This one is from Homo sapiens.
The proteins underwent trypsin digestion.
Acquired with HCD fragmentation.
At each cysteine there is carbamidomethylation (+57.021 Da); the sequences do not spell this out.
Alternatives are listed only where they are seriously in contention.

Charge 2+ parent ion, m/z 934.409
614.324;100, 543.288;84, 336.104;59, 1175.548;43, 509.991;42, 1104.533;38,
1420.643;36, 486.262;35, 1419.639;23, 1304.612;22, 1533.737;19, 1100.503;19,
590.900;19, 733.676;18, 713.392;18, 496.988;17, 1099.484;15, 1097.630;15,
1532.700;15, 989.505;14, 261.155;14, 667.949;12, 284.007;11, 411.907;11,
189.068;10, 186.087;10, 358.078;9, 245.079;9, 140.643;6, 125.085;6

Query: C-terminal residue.
Lysine [K].

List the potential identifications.
GMM[+15.9949]IDEADEFVAGPQNK
Conf.: 0.90
Other contenders: GM[+15.9949]MIDEADEFVAGPQNK, 0.05
Positional isomers that this scan does not fully resolve.

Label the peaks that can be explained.
y2: 261.155
y4: 486.262
y5: 543.288
y6: 614.324
y7: 713.392
y9: 989.505
y10: 1104.533
y12: 1304.612
y13: 1419.639
y14: 1532.700
b2: 189.068
b3: 336.104
y13 M+1: 1420.643

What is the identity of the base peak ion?
m/z 614.324 is labelled y6, which refers to the last 6 residues (AGPQNK), charge 1+.

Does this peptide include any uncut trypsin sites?
Count: 0.

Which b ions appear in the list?
b2 and b3.